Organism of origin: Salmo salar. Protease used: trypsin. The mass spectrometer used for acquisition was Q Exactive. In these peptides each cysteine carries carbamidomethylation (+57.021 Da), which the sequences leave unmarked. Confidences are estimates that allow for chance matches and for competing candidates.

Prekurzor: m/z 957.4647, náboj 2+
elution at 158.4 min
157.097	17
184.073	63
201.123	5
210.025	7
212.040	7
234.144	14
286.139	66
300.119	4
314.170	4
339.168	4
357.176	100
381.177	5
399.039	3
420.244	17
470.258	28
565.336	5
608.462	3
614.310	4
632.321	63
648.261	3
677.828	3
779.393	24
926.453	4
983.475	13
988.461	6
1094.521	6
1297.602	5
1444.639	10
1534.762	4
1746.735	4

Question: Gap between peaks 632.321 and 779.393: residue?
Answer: The observed gap, 147.072, agrees with the residue mass of phenylalanine (F), 147.068.

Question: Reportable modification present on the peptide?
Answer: Yes, it carries carbamylation on the N-terminus.

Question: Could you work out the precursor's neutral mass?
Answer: Applying (m/z − 1.00728) × 2 yields 1912.915 Da.

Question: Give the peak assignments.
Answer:
m/z 234.144: y_2 +SK
m/z 420.244: y_4 +SV
m/z 632.321: y_6 +PD
m/z 779.393: y_7 +F
m/z 926.453: y_8 +F
m/z 983.475: y_9 +G
m/z 1297.602: y_12 +GEQ
m/z 157.097: b_1 +[Carbamyl]-L
m/z 286.139: b_2 +E
m/z 357.176: b_3 +A
m/z 470.258: b_4 +L
m/z 988.461: b_9
m/z 614.310: y_6-H2O
m/z 1094.521: y_10-NH3
m/z 339.168: b_3-H2O
m/z 300.119: int. PDS
m/z 314.170: int. EAL

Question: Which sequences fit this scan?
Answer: [Carbamyl]-LEALFGEQGFFPDSVSK (prob. 0.90)

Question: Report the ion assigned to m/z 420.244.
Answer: The peak at m/z 420.244 is assigned to y_4, which represents the last 4 residues (SVSK), charge 1+.

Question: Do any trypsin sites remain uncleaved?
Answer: It has none.

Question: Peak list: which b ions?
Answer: b1, b2, b3, b4 and b9.

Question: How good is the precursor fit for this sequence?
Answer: Theoretical m/z = 957.4676, thus error = -3.1 ppm.